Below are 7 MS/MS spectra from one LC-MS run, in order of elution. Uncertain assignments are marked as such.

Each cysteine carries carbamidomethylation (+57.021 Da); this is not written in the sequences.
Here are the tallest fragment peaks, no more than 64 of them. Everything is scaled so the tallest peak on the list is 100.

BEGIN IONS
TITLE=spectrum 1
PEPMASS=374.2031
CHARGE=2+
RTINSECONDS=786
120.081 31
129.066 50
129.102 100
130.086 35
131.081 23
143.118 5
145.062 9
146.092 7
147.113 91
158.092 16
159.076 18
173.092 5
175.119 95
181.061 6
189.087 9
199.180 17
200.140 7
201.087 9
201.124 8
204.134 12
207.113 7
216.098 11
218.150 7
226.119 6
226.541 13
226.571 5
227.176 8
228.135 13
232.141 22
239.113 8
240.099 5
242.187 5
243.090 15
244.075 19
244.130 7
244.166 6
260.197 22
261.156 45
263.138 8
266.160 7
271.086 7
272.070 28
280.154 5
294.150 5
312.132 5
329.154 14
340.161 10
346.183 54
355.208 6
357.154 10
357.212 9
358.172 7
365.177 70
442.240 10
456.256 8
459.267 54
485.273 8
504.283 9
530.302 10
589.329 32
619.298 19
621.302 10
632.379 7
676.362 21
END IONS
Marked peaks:
147.113	y1
204.134	y2
261.156	y3
589.329	y6
676.362	y7
159.076	b2
129.102	y1-H2O
130.086	y1-NH3
244.130	y3-NH3
357.212	y4-NH3
485.273	y5-NH3
131.081	a2
228.135	int. LGG
Suggested sequence: ASSQLGGK
Confidence in the match: 80%
Observed mass: 746.392 Da

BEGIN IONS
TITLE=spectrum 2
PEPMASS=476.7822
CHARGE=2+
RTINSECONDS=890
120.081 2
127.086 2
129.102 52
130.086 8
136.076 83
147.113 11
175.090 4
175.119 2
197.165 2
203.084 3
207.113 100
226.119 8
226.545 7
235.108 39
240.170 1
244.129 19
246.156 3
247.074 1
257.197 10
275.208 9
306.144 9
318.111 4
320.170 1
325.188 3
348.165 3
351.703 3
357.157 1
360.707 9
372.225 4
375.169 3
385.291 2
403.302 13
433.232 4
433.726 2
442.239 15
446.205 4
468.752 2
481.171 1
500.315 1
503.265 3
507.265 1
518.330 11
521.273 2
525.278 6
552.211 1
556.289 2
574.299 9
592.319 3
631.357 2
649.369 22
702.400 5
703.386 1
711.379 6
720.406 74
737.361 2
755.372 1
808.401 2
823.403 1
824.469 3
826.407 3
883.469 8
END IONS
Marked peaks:
147.113	y1
525.278	y5
711.379	y7
824.469	y8
129.102	y1-H2O
130.086	y1-NH3
507.265	y5-H2O
Suggested sequence: KISVPSGHK
Confidence in the match: 70%
Observed mass: 951.550 Da

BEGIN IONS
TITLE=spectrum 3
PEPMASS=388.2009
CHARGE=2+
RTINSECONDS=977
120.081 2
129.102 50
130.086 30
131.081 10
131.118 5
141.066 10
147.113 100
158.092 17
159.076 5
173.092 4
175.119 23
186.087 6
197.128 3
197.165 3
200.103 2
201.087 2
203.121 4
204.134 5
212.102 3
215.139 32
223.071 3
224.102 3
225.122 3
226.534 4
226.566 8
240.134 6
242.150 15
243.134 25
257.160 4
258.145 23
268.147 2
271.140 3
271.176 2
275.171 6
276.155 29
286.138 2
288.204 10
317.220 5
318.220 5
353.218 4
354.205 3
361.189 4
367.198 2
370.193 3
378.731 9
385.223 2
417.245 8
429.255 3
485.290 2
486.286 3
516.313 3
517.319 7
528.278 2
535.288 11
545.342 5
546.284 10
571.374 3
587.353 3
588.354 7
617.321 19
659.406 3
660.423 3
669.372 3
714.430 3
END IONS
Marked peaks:
175.119	y1
288.204	y2
417.245	y3
546.284	y4
617.321	y5
159.076	b2
158.092	y1-NH3
271.176	y2-NH3
528.278	y4-H2O
141.066	b2-H2O
212.102	b3-H2O
131.081	a2
Suggested sequence: GTAEEIR
Confidence in the match: 85%
Share of listed intensity explained: 20%; Cleavages seen: 5 of 6; Observed mass: 774.387 Da

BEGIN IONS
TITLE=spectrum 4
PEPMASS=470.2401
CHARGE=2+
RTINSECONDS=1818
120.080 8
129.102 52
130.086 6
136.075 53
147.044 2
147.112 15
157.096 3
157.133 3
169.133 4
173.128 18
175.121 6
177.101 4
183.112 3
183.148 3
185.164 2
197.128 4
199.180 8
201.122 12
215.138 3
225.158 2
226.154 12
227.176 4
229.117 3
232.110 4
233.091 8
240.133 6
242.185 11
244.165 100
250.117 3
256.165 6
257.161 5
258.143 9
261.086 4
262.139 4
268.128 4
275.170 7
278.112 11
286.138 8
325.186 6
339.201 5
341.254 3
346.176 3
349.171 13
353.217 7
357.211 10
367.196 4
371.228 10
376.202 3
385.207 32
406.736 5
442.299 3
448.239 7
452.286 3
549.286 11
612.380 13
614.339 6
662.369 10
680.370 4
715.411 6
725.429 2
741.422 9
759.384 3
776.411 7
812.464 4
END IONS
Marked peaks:
147.112	y1
262.139	y2
349.171	y3
448.239	y4
549.286	y5
662.369	y6
776.411	y7
278.112	b2
129.102	y1-H2O
130.086	y1-NH3
759.384	y7-NH3
261.086	b2-NH3
250.117	a2
136.075	imm(Y)
Suggested sequence: YNITVSDK
Confidence in the match: 90%
Share of listed intensity explained: 33%; Cleavages seen: 7 of 7; Observed mass: 938.466 Da

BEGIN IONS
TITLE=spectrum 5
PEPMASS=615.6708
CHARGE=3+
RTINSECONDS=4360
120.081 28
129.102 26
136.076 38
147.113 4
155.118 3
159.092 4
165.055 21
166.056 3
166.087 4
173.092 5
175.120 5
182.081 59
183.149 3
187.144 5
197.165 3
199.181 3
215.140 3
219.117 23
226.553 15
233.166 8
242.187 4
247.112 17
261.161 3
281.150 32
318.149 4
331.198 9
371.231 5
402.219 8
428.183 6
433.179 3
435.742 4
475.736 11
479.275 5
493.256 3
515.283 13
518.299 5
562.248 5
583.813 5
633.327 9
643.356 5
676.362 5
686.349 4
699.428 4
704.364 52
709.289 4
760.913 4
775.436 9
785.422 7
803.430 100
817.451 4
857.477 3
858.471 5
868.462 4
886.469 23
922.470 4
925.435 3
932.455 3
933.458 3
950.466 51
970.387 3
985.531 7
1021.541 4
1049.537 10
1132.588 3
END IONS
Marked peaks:
147.113	y1
331.198	y3
515.283	y5
699.428	b6
1132.588	b10
129.102	y1-H2O
120.081	imm(F)
Suggested sequence: KVLMNLFDGNVVPSPSK
Confidence in the match: 35%
Observed mass: 1843.991 Da

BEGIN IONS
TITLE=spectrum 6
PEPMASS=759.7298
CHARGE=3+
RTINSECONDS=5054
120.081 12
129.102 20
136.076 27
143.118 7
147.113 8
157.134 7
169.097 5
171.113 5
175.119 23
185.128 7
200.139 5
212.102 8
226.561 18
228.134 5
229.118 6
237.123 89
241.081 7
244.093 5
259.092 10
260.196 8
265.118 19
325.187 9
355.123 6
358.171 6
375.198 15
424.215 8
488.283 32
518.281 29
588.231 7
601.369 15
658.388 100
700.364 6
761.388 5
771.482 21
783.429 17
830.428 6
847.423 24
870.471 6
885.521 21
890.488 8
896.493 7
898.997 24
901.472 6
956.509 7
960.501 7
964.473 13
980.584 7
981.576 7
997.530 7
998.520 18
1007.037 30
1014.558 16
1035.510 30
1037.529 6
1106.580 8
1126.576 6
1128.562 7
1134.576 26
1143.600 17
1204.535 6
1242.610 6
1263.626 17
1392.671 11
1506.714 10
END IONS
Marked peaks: none made
Suggested sequence: unknown
Observed mass: 2276.168 Da

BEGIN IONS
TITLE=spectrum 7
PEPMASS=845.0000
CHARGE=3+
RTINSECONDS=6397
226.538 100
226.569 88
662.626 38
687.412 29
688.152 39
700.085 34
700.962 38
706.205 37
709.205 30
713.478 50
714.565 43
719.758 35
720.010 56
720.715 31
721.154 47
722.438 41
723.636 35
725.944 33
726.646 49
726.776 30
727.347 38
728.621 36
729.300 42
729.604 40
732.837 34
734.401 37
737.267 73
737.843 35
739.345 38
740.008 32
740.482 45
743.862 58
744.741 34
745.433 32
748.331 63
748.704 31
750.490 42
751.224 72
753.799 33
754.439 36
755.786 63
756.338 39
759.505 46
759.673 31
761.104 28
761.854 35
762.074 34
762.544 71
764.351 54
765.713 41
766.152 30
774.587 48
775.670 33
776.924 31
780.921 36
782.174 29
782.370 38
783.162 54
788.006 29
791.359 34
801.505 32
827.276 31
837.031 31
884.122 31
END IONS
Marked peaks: none made
Suggested sequence: none found
Observed mass: 2531.978 Da

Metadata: The sample analysed here came from Fervidobacterium pennivorans DSM 9078. Sample conditions: strain: DSM 9078; genome: CP003260. The protein sample was treated with trypsin for digestion. Acquisition instrument: Orbitrap Exploris 480.